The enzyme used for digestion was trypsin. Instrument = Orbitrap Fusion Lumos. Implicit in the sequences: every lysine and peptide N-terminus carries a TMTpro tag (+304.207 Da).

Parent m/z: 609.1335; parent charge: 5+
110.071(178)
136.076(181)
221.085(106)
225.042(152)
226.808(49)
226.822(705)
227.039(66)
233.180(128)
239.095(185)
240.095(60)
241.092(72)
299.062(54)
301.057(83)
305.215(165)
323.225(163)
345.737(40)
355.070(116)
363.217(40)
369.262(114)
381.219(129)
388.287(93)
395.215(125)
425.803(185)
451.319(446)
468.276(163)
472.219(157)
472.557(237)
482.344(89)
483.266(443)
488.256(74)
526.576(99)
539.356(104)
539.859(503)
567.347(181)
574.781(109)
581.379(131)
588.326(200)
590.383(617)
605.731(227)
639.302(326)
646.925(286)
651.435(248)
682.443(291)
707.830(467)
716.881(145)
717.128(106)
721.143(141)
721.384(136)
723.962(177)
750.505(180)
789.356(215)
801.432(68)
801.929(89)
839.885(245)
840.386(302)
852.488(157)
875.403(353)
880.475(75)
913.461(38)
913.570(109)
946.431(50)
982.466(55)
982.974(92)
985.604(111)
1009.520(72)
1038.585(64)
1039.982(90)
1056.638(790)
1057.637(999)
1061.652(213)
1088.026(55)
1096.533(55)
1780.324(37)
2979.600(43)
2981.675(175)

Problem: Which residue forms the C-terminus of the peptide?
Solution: Arginine, symbol R.

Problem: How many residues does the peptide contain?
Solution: Its length is 21 residues.

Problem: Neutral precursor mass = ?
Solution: The calculation (m/z − 1.00728) × 5 returns 3040.631 Da.

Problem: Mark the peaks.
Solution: 483.266 (y5); 574.781 (y10++); 639.302 (y11++ +E); 707.830 (y12++ +H); 472.219 (y12+++); 789.356 (y13++ +Y); 526.576 (y13+++); 839.885 (y14++ +T); 875.403 (y15++ +A); 982.466 (y17++ +TL); 1039.982 (y18++ +D); 1096.533 (y19++ +L); 369.262 (b1++ +K); 425.803 (b2++ +I); 482.344 (b3++ +L); 539.859 (b4++ +D); 590.383 (b5++ +T); 646.925 (b6++ +L); 682.443 (b7++ +A); 581.379 (b5-H2O++); 723.962 (b8-H2O++); 605.731 (prec-NH3^5); 110.071 (immonium H); 136.076 (immonium Y); 305.215 (tag ion); 472.557 (y12+++ iso1); 840.386 (y14++ iso1); 982.974 (y17++ iso1)

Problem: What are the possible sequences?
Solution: KILDTLATYHEQHRDEPGPGR, probability 99%

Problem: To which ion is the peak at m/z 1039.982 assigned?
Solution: m/z 1039.982 is identified as y18++, representing the last 18 residues (DTLATYHEQHRDEPGPGR), charge 2+.

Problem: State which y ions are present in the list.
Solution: y5, y10, y11, y12, y13, y14, y15, y17, y18 and y19.